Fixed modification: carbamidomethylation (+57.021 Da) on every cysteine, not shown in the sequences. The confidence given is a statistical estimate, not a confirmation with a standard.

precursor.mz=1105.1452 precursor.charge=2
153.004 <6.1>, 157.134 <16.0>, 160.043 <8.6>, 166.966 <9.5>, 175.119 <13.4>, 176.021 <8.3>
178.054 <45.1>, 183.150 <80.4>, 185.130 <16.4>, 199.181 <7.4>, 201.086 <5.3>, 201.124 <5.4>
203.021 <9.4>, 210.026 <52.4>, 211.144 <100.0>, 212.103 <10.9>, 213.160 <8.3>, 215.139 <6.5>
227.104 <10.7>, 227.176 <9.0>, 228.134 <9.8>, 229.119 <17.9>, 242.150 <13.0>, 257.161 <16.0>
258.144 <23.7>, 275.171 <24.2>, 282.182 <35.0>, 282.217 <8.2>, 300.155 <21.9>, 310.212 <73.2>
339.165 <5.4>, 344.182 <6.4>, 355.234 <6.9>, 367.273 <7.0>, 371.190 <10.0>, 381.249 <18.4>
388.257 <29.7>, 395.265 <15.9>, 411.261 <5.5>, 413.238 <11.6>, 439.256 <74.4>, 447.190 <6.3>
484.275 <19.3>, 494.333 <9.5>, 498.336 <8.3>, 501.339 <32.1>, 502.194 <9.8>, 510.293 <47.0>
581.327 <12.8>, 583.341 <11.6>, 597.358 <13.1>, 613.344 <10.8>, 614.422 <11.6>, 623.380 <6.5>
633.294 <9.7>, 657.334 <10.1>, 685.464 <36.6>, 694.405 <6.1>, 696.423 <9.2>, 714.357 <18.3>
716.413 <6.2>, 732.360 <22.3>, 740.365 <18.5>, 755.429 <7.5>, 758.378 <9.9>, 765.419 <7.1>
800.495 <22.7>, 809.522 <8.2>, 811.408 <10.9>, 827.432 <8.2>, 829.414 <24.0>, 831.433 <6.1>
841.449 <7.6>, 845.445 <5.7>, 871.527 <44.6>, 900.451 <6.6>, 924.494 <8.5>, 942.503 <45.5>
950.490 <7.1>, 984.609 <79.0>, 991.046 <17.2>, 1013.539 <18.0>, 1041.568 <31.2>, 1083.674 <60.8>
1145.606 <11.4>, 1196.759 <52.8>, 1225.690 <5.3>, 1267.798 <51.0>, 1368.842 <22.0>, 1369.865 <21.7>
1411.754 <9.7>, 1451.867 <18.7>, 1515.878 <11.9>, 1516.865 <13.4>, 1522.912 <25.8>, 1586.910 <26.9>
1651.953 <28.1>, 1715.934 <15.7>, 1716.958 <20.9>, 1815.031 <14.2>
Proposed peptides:
  AIPIVEAM(ox)TALVLADALLIQK (secure, 99%)
Intensity explained: 54% | Backbone bonds with an ion: 18 of 20 | From protein: Chorismate synthase ARO2 (ARO2, P28777) | Position in protein: 346-366 | Species: Saccharomyces cerevisiae
Explained peaks:
mz,ion
157.134,a2
185.130,b2
257.161,y2-H2O
258.144,y2-NH3
275.171,y2
282.182,b3
300.155,internal-VEA
310.212,internal-PIV
355.234,internal-LIQ
367.273,a4
371.190,internal-LADA
388.257,y3
395.265,b4
413.238,internal-IVEA
439.256,internal-PIVE
447.190,internal-VEAM(ox)
494.333,b5
501.339,y4
510.293,internal-PIVEA
614.422,y5
623.380,b6
685.464,y6
694.405,b7
800.495,y7
841.449,b8
871.527,y8
924.494,b9-H2O
942.503,b9
984.609,y9
1013.539,b10
1083.674,y10
1196.759,y11
1225.690,b12
1267.798,y12
1368.842,y13
1515.878,y14
1522.912,y15-CH4SO
1586.910,y15
1651.953,y16-CH4SO
1815.031,y17

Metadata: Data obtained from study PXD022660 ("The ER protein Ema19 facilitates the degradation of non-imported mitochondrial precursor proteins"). Species listed for the study: Chlamydomonas reinhardtii and Saccharomyces cerevisiae. The sample: material: cell lysate; medium: full medium with 2% glucose; extract: GFP-Trap co-immunoprecipitation, on-bead tryptic digest. Digestion protease: trypsin. MS instrument: Q Exactive HF. Peaks come from MaxQuant's processed lists, in which most multiply charged fragments are given as 1+.